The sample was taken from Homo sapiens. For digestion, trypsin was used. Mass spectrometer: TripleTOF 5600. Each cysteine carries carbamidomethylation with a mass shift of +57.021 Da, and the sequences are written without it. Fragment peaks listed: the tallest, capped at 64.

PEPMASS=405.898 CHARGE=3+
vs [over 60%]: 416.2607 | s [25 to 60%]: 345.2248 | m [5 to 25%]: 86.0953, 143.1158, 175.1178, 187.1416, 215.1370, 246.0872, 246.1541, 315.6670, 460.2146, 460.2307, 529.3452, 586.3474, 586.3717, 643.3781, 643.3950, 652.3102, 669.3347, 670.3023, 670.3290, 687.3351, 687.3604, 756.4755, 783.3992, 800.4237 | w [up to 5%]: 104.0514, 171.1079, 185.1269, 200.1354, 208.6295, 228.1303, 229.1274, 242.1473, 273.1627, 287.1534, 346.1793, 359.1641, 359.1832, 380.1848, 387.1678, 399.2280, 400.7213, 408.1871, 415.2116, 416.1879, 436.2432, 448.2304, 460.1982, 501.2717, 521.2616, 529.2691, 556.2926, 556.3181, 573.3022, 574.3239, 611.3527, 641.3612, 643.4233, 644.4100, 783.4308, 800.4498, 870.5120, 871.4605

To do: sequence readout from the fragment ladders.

Precursor m/z = 405.898, charge = 3+, neutral mass = 1214.672 Da.

Take water plus a proton (19.018) as the start and read the y series from the C-terminus:
y1 175.1178: +156.1000 = R
y2 246.1541: +71.0363 = A
y3 345.2248: +99.0707 = V
y4 416.2607: +71.0359 = A
y5 529.3452: +113.0845 = L/I
y6 586.3717: +57.0265 = G
y7 643.3950: +57.0233 = G
y8 756.4755: +113.0805 = L/I
y9 870.5120: +114.0365 = N
What is left from the last y ion to MH+: 345.17 = unidentified residues

Beginning at a proton (1.007), read the b ions from the N-terminus:
b2 215.1370: +214.1297 = a gap, perhaps L/I + T
b3 346.1793: +131.0423 = M
b4 460.2146: +114.0353 = N
b5 573.3022: +113.0876 = L/I
b ion 687.3604: +114.0582 = maybe N, or G + G

Partial sequence: <gap 214.1297>MNLGGLAVAR. Leu and Ile weigh the same, so both are written L.

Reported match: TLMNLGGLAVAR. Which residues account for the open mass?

The gap of 214.1297 is TL, calculated 214.132.
Peptide mass: 1214.681 Da (calculated).

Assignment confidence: 99%
Ions assigned: 86.0953 (imm(L/I)), 104.0514 (imm(M)), 175.1178 (y1), 185.1269 (internal LA), 187.1416 (a2), 215.1370 (b2), 229.1274 (y2-NH3), 242.1473 (internal GLA), 246.1541 (y2), 345.2248 (y3), 346.1793 (b3), 399.2280 (y4-NH3), 416.2607 (y4), 460.2146 (b4), 501.2717 (y10 2+), 529.3452 (y5), 573.3022 (b5), 586.3717 (y6), 643.3950 (y7), 669.3347 (b7-H2O), 670.3290 (b7-NH3), 687.3604 (b7), 756.4755 (y8), 783.3992 (b8-NH3), 800.4237 (b8), 870.5120 (y9), 871.4605 (b9)